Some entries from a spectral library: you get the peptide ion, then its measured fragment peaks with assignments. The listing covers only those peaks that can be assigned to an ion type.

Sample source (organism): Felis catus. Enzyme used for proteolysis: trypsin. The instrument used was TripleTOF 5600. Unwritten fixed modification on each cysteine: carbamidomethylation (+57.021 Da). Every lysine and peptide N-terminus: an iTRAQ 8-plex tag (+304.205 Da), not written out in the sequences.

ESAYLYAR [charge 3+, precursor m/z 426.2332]
(136.076,100) (Y immonium);
(175.120,42) (y1);
(409.222,25) (y3);
(521.279,24) (b2);
(305.212,23) (whole tag);
(522.299,20) (y4);
(434.254,19) (b1);
(503.279,18) (b2-H2O);
(229.131,17) (y2-NH3);
(685.374,16) (y5);
(420.237,13) (precursor-H2O(3+));
(158.090,11) (y1-NH3);
(246.156,11) (y2);
(592.327,10) (b3);
(392.195,8) (y3-NH3);
(406.258,7) (a1);
(564.326,7) (a3);
(574.308,6) (b3-H2O)
Estimated probability: 99%

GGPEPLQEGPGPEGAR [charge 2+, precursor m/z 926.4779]
(740.364,100) (y8);
(1112.608,93) (b8);
(1207.586,85) (y12);
(362.239,76) (b1);
(645.347,71) (b4);
(303.179,58) (y3);
(917.971,58) (precursor-NH3(2+));
(1433.708,50) (y14);
(983.555,50) (b7);
(419.251,46) (b2);
(305.212,41) (whole tag);
(1169.627,38) (b9);
(723.339,37) (y8-NH3);
(827.492,33) (a6);
(666.327,33) (y7-NH3);
(855.482,30) (b6);
(175.119,29) (y1);
(1323.683,29) (b11);
(1110.554,26) (y11);
(997.454,22) (y10);
(1190.599,22) (y12-NH3)
Estimated probability: 99%

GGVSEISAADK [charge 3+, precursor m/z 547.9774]
(734.402,100) (b5);
(518.333,92) (b3);
(419.247,82) (b2);
(587.341,68) (b4-H2O);
(605.347,57) (b4);
(451.327,57) (y1);
(566.342,48) (y2);
(637.385,48) (y3);
(362.236,42) (b1);
(102.055,41) (E immonium)
Estimated probability: 99%

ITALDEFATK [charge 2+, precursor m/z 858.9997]
(418.297,100) (b1);
(818.485,47) (b5);
(590.382,39) (b3);
(947.545,34) (b6);
(552.360,33) (y2);
(703.459,29) (b4);
(899.513,29) (y5);
(1299.729,27) (y9);
(451.326,27) (y1);
(519.347,23) (b2);
(623.392,23) (y3);
(770.457,20) (y4);
(1094.598,17) (b7);
(1198.670,16) (y8);
(850.506,15) (precursor-NH3(2+));
(1014.537,15) (y6);
(1266.703,15) (b9);
(390.299,14) (a1)
Estimated probability: 99%

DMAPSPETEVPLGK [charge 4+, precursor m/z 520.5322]
(420.238,100) (b1);
(622.318,63) (b3);
(551.277,56) (b2);
(508.336,44) (y2);
(227.103,22) (internal PE);
(718.481,16) (y4);
(199.108,14) (internal PE-CO);
(594.327,14) (a3);
(523.282,14) (a2);
(457.195,14) (internal PETE);
(621.424,13) (y3);
(806.400,11) (b5);
(451.313,10) (y1);
(185.092,10) (internal PS);
(305.211,10) (whole tag);
(157.098,9) (internal PS-CO);
(231.099,9) (internal ET);
(411.189,8) (internal PSPE);
(213.085,6) (internal ET-H2O);
(167.081,6) (internal PS-H2O)
Estimated probability: 99%